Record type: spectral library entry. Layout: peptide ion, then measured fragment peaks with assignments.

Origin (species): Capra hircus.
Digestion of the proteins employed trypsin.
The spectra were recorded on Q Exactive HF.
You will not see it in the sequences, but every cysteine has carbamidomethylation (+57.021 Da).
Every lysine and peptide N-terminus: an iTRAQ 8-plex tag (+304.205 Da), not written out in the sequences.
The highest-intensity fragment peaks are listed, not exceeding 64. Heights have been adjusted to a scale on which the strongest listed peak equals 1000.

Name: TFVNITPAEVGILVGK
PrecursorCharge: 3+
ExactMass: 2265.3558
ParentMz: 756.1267
mass_to_charge: [102.055, 141.104, 145.101, 147.110, 163.111, 169.097, 171.113, 183.113, 185.165, 201.087, 201.182, 203.184, 205.191, 211.108, 219.193, 221.194, 223.201, 227.405, 227.436, 270.145, 284.198, 286.141, 290.155, 298.140, 305.210, 355.162, 369.214, 383.722, 388.247, 397.207, 399.188, 406.257, 426.239, 436.220, 440.264, 451.314, 454.230, 481.782, 482.277, 490.787, 491.282, 507.334, 508.336, 525.331, 530.310, 535.317, 553.326, 574.831, 607.404, 624.399, 652.393, 720.489, 765.435, 766.436, 833.568, 851.534, 879.519, 890.592, 936.557, 962.554, 980.568, 1148.663, 1277.711, 1433.787]
height: [55, 196, 98, 139, 57, 419, 54, 57, 83, 52, 230, 167, 89, 50, 226, 157, 74, 48, 84, 170, 57, 55, 53, 699, 113, 57, 62, 61, 89, 121, 78, 147, 51, 52, 126, 229, 124, 183, 84, 398, 49, 69, 921, 66, 92, 95, 347, 48, 569, 64, 394, 326, 75, 867, 58, 102, 600, 168, 198, 359, 1000, 93, 144, 120]
label: ["Imm-E", null, null, null, null, "internal PA", "internal GI", null, null, "internal AE", null, null, null, null, null, null, null, null, null, "internal TPA", "internal GIL", null, null, "internal PAE", "intact tag", null, null, null, null, "internal PAEV", null, "b1", null, null, null, "y1", "internal PAEVG", null, null, null, null, null, "y2", "a2", null, "b2-H2O", "b2", null, "y3", "a3", "b3", "y4", null, "b4", "y5", null, "b5", "y6", null, "b6-H2O", "b6", "b8", null, "b11"]
Confidence in the match: 99%

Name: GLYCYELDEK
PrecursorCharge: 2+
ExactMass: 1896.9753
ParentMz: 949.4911
mass_to_charge: [129.103, 133.043, 136.076, 138.056, 139.086, 141.093, 141.103, 143.104, 145.101, 147.109, 149.116, 157.097, 159.104, 163.111, 165.118, 181.097, 186.150, 188.110, 201.182, 203.184, 205.191, 219.193, 221.195, 223.201, 227.415, 265.119, 293.115, 296.107, 301.552, 305.209, 324.101, 344.163, 362.230, 396.153, 447.320, 451.316, 453.145, 459.190, 475.314, 562.349, 580.357, 610.381, 616.213, 638.378, 695.385, 707.405, 770.409, 798.407, 808.464, 862.385, 870.456, 933.478, 937.509, 961.464, 1062.511, 1090.510, 1100.578, 1203.610, 1205.501, 1260.631, 1318.616, 1423.668, 1447.688, 1593.773]
height: [42, 75, 331, 53, 116, 174, 141, 56, 192, 375, 95, 64, 83, 74, 112, 59, 44, 91, 811, 565, 289, 383, 180, 90, 85, 43, 67, 104, 38, 140, 124, 57, 1000, 48, 476, 307, 148, 41, 655, 111, 270, 193, 50, 410, 129, 150, 147, 336, 87, 42, 61, 142, 52, 208, 88, 361, 54, 67, 44, 56, 195, 63, 59, 174]
label: [null, "Imm-C(cam)", "Imm-Y", null, null, null, null, null, null, null, null, null, null, null, null, null, null, null, null, null, null, null, null, null, null, null, null, "internal YC-CO", null, "intact tag", "internal YC", null, "b1", null, "a2", "y1", "internal CYE", null, "b2", "y2-H2O", "y2", "a3", null, "b3", "y3", null, "a4", "b4", "y4", null, null, "a5", "y5", "b5", "a6", "b6", "y6", "b7", null, null, "b8", "y8", "b9", null]
Confidence in the match: 99%

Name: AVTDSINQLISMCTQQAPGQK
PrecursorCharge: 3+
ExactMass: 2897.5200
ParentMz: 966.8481
mass_to_charge: [101.071, 104.053, 132.077, 133.043, 141.092, 145.100, 147.109, 149.117, 163.112, 171.077, 172.107, 201.182, 203.184, 205.191, 219.194, 221.194, 223.202, 226.084, 227.417, 243.110, 257.124, 283.141, 305.209, 339.165, 341.148, 344.163, 356.193, 358.173, 367.228, 372.137, 376.246, 389.153, 389.714, 390.146, 437.253, 447.321, 451.314, 475.315, 503.278, 511.789, 558.796, 567.308, 576.362, 579.376, 623.848, 636.396, 691.389, 733.447, 760.410, 761.403, 778.423, 804.483, 873.499, 891.503, 915.512, 1005.546, 1006.562, 1022.578, 1105.604, 1133.604, 1218.698, 1246.698, 1359.788, 1429.822]
height: [121, 53, 46, 134, 53, 102, 119, 52, 49, 46, 51, 192, 116, 62, 104, 81, 60, 55, 168, 165, 46, 70, 140, 45, 51, 48, 62, 49, 66, 47, 326, 51, 84, 60, 101, 56, 246, 384, 56, 48, 56, 338, 108, 52, 115, 130, 312, 1000, 139, 50, 356, 254, 118, 261, 70, 221, 110, 59, 47, 327, 49, 142, 46, 52]
label: ["Imm-Q", "Imm-M", null, "Imm-C(cam)", null, null, null, null, null, null, null, null, null, null, null, null, null, null, null, "internal NQ", "internal QQ", "internal PGQ", "intact tag", null, null, null, "internal INQ", "internal TQQ", "y4++", null, "b1", null, null, null, null, "a2", "y1", "b2", null, null, null, null, "b3", "y2", null, "y3", "b4", "y4", "b5-H2O", null, "b5", "y5", "b6-H2O", "b6", "y6-NH3", "b7", null, null, "a8", "b8", "a9", "b9", null, null]
Confidence in the match: 99%

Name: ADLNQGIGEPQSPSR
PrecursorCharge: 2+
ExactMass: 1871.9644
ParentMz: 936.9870
mass_to_charge: [108.505, 112.087, 139.086, 141.093, 143.109, 145.101, 147.110, 149.117, 157.097, 171.543, 171.726, 175.119, 185.092, 201.181, 203.184, 205.190, 219.193, 226.120, 227.415, 227.443, 304.222, 305.209, 313.151, 342.178, 345.628, 348.248, 359.204, 376.245, 429.210, 446.238, 491.272, 604.358, 637.300, 654.321, 671.345, 718.397, 847.476, 848.400, 857.407, 903.477, 1016.561, 1027.521, 1028.520, 1156.570, 1202.618, 1253.578, 1269.604, 1270.625, 1382.708, 1383.714, 1498.716, 1568.790, 1569.770, 1727.844, 1731.874]
height: [57, 75, 63, 130, 77, 137, 140, 79, 64, 89, 78, 220, 137, 179, 222, 123, 80, 131, 201, 120, 155, 84, 148, 261, 67, 111, 227, 531, 167, 160, 1000, 158, 67, 204, 782, 155, 72, 59, 259, 187, 77, 203, 274, 109, 86, 98, 121, 145, 106, 389, 162, 102, 560, 116, 107]
label: [null, "Imm-R-NH3", null, null, null, null, null, null, "internal SP-CO", null, null, "y1", "internal SP", null, null, null, null, "internal PQ", null, null, null, "intact tag", "internal PQS", "y3-NH3", null, "a1", "y3", "b1", "y8++", "y4", "b2", "b3", null, "y6-NH3", "y6", "b4", null, null, "y8", "b6", "b7", "y10", null, null, "b9", null, "y12", null, "y13", null, null, null, null, null, null]
Confidence in the match: 99%